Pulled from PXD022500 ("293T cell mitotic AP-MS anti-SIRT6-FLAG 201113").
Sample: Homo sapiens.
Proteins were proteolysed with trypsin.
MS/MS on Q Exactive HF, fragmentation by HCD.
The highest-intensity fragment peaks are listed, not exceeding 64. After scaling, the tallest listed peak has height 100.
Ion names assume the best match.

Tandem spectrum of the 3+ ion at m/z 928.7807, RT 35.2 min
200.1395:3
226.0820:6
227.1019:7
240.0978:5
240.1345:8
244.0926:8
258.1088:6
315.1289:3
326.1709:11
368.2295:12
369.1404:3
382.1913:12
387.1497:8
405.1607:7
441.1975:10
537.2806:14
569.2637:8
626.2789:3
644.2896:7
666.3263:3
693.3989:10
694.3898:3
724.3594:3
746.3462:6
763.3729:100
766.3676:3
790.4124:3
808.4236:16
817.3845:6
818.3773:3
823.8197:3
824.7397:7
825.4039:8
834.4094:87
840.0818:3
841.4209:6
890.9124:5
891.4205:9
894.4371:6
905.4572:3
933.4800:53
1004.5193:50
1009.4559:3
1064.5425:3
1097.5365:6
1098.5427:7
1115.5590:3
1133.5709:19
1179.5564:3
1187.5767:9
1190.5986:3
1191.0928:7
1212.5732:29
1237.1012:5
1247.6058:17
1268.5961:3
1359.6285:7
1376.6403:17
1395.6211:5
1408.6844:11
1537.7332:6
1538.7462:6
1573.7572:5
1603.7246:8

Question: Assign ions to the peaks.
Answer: 537.2806 y4, 666.3263 y5 +E, 763.3729 y6 +P, 382.1913 y6²⁺, 834.4094 y7 +A, 933.4800 y8 +V, 1004.5193 y9 +A, 1133.5709 y10 +E, 1247.6058 y11 +N, 1376.6403 y12 +E, 1190.5986 y22²⁺, 405.1607 b4, 644.2896 b7 +PAA, 1097.5365 b11, 1212.5732 b12 +D, 1408.6844 b14 +PV, 1537.7332 b15 +E, 890.9124 b17²⁺ +NE, 746.3462 y6-NH3, 817.3845 y7-NH3, 1115.5590 y10-H2O, 1359.6285 y12-NH3, 258.1088 b3-H2O, 387.1497 b4-H2O, 626.2789 b7-H2O, 200.1395 int. AK, 226.0820 int. EN-H2O, 227.1019 int. EP, 240.1345 int. PAA, 244.0926 int. EN, 315.1289 int. NEA, 326.1709 int. PEV, 368.2295 int. PAAK, 441.1975 int. PEVD, 891.4205 b17²⁺ 13C, 1098.5427 b11 13C, 1191.0928 y22²⁺ 13C, 1538.7462 b15 13C

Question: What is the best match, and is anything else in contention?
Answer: TSSEPAAKPEVDPVENEAVAPEFTNR
Conf.: 99%

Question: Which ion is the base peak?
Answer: m/z 763.3729 is due to y6, that is, the last 6 residues (PEFTNR), charge 1+.

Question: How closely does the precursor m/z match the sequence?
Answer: Theoretical m/z 928.7823; mass error -1.7 ppm.

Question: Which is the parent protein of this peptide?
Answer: Large ribosomal subunit protein uL18m (MRPL18, Q9H0U6), residues 26 to 51.